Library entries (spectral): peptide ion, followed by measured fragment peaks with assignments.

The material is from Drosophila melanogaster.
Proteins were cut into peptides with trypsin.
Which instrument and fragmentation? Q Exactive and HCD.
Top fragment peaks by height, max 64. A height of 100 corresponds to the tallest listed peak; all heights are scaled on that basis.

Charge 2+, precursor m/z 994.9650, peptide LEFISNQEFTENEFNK
243.134  100% (b2), 120.081  48% (F immonium), 390.202  41% (b3), 292.140  35%, 215.139  29% (a2)
233.165  22%, 129.102  20% (y1-H2O), 261.156  19% (y2), 136.076  19%, 651.313  18% (y5)
274.129  17%, 1014.472  16%, 110.072  16%, 1486.639  16% (y12), 1130.609  16%
881.401  16% (y7), 1028.466  15% (y8), 405.224  15%, 1115.515  14%, 481.241  13%
377.229  13%, 147.113  13% (y1), 1505.706  12%, 568.282  12%, 408.226  12% (y3)
858.423  11%, 1157.516  10% (y9), 235.120  10%, 251.150  10%, 130.086  10% (y1-NH3)
795.413  10%, 649.329  9%, 511.233  9%, 216.098  9% (internal EN-CO), 1129.598  9%
223.156  9%, 780.352  9% (y6), 1102.604  8%, 344.160  8%, 955.464  8%
277.118  8% (internal EF), 896.470  8%, 1214.591  8%, 244.092  7% (internal EN), 201.123  7% (internal IS)
101.071  7% (Q immonium), 175.120  7%, 878.441  7%, 212.103  7%, 696.346  7%
364.164  7%, 759.353  7%, 658.304  6%, 362.170  6%, 249.123  6% (internal FT)
882.393  6%, 102.055  6% (E immonium), 537.271  6% (y4), 243.110  6% (internal NQ), 226.119  6%
355.124  6%, 626.278  6%, 1101.613  5%, 770.355  5%
How sure: confident, 99%

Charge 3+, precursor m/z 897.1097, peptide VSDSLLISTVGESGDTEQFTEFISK
234.144  100% (y2), 566.366  64%, 129.102  52% (y1-H2O), 201.123  52% (internal SL), 120.081  51% (F immonium)
724.388  48% (y6), 871.456  48% (y7), 615.335  48% (b6), 494.297  43% (y4), 516.266  41%
227.102  39%, 173.128  36% (internal SL-CO), 347.229  35% (y3), 147.113  34% (y1), 1119.407  34%
323.207  32%, 136.076  31%, 999.517  31% (y8), 385.171  30%, 973.585  29%
403.182  28% (internal SDSL), 502.250  27% (b5), 633.362  25%, 314.207  24% (internal SLL), 623.342  23% (y5)
713.436  23%, 102.055  22% (E immonium), 169.133  22%, 262.119  22%, 130.086  21% (y1-NH3)
187.071  21% (internal GE), 270.145  21%, 375.203  20%, 597.321  20% (b6-H2O), 728.420  20% (b7)
101.071  20% (Q immonium), 187.107  20% (b2), 629.350  20%, 326.170  20%, 378.165  19% (internal FTE)
234.123  19%, 229.118  19%, 498.255  19%, 216.134  19% (y2-H2O), 244.165  18%
982.494  18% (y8-NH3), 1128.557  17% (y9), 484.237  17% (b5-H2O), 231.095  16%, 199.107  16%
1401.658  16% (y12), 284.160  16%, 1488.691  16% (y13), 226.155  15%, 272.087  15% (internal SDS-H2O)
227.175  15% (internal LL), 1229.610  15% (y10), 274.103  15% (internal GES), 290.097  14% (internal SDS), 667.343  14%
296.196  14% (internal SLL-H2O), 474.253  14% (a5), 233.165  13%, 1019.584  13%
How sure: confident, 99%

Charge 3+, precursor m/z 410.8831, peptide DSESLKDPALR
456.293  100% (y4), 120.081  96%, 129.102  79%, 175.119  58% (y1), 173.129  39%
472.288  35%, 175.072  34% (a2), 110.072  33%, 136.076  29%, 102.055  26% (E immonium)
147.113  26%, 571.360  21%, 359.240  20% (y3), 130.050  20%, 288.203  17% (y2)
567.787  17%, 593.316  16%, 246.181  16%, 130.086  16%, 244.166  16%
492.250  15%, 176.989  13%, 360.853  13%, 392.190  13%, 104.053  13%
589.294  13%, 592.311  12%, 699.416  12% (y6), 783.375  12%, 201.123  12%
228.650  12% (y4^2+), 253.093  11%, 141.102  11%, 173.093  11%, 203.067  11% (b2)
199.071  10%, 363.681  10%, 145.097  10%, 387.199  10%, 350.211  10% (y6^2+)
543.286  9%, 217.081  9%, 169.097  9%, 450.271  9% (y8^2+), 199.180  9%
185.165  9%, 101.071  8%, 157.061  8%, 189.087  8%, 314.098  8% (b3-H2O)
316.166  8%, 444.246  8% (internal SLKD), 555.276  8%, 185.056  8% (b2-H2O), 158.093  8% (y1-NH3)
233.103  7%, 171.077  7%, 100.076  7%, 234.124  7%, 558.317  7%
329.191  7%, 129.066  7%, 185.092  7%, 271.637  7%
How sure: confident, 99%

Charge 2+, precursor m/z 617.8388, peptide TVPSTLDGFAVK
173.128  100% (a2), 937.498  40% (y9), 120.081  33% (F immonium), 129.102  32% (y1-H2O), 850.465  28% (y8)
147.113  28% (y1), 201.123  28% (b2), 185.092  25% (internal PS), 517.779  25% (y10^2+), 157.097  24% (internal PS-CO)
1034.548  24% (y10), 143.118  23% (internal AV-CO), 521.307  22% (y5), 636.334  20% (y6), 171.113  16% (internal AV)
130.086  16% (y1-NH3), 749.418  15% (y7), 110.071  15%, 837.408  15%, 136.075  14%
101.071  13%, 642.392  13%, 561.336  12%, 351.202  11%, 175.119  11%
966.449  11%, 268.129  10% (internal PST-H2O), 674.422  10%, 229.117  10% (internal LD), 868.487  10%
159.113  9%, 514.249  9% (internal PSTLD), 187.144  9% (internal TL-CO), 246.180  9% (y2), 185.128  9%
750.398  8%, 169.097  8%, 204.134  8%, 335.191  8%, 157.133  8%
1050.555  8%, 550.298  8%, 286.138  8% (internal PST), 167.081  8% (internal PS-H2O), 270.181  7% (a3)
317.217  7% (y3), 391.161  7% (internal DGFA), 821.489  6%, 197.128  6% (internal VP), 102.055  6%
193.096  6%, 679.338  6%, 789.377  5%, 276.133  5% (internal GFA), 128.107  5%
499.768  5%, 1121.593  5%, 948.447  5%, 936.505  5%, 217.082  5%
141.102  5%, 199.107  5%, 215.138  5% (internal TL), 363.201  5%
How sure: confident, 99%

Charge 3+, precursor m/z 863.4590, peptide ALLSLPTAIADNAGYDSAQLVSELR
367.233  100% (b4-H2O), 136.076  91% (Y immonium), 504.278  91% (y4), 185.128  84% (b2), 1117.585  80% (y10)
603.346  75% (y5), 120.081  58%, 175.119  56% (y1), 844.484  55% (y7), 716.429  53% (y6)
288.203  53% (y2), 1002.556  51% (y9), 1337.670  48% (y12), 157.133  47% (a2), 385.246  39% (b4)
201.123  38% (internal LS), 915.525  35% (y8), 252.133  31% (internal PTA-H2O), 254.150  30%, 569.294  29% (internal PTAIAD)
296.198  28%, 129.102  28%, 230.077  27% (internal DN), 101.071  27% (Q immonium), 270.146  26% (internal PTA)
1280.631  24% (y11), 173.128  24% (internal LS-CO), 110.072  23%, 355.233  23%, 147.112  22%
480.317  22% (b5-H2O), 454.265  22% (internal PTAIA), 298.211  22% (b3), 927.446  21%, 383.228  21% (internal LPTA)
183.149  20% (internal LP-CO), 253.191  19%, 199.108  18% (internal PT), 197.128  17%, 169.133  17%
417.244  17% (y3), 159.091  17%, 470.333  16% (a5), 498.329  16% (b5), 169.097  16% (internal VS-H2O)
754.380  15%, 272.158  15%, 212.103  15%, 181.096  14% (internal PT-H2O), 452.321  14%
749.456  13% (b8-H2O), 1709.813  13%, 211.142  13% (internal LP), 1188.630  9%, 248.160  9%
1408.691  9% (y13), 280.166  9%, 229.118  9%, 452.252  9%, 1522.725  9%
187.107  9% (internal VS), 147.076  9%, 322.149  8%, 228.134  8%
How sure: confident, 99%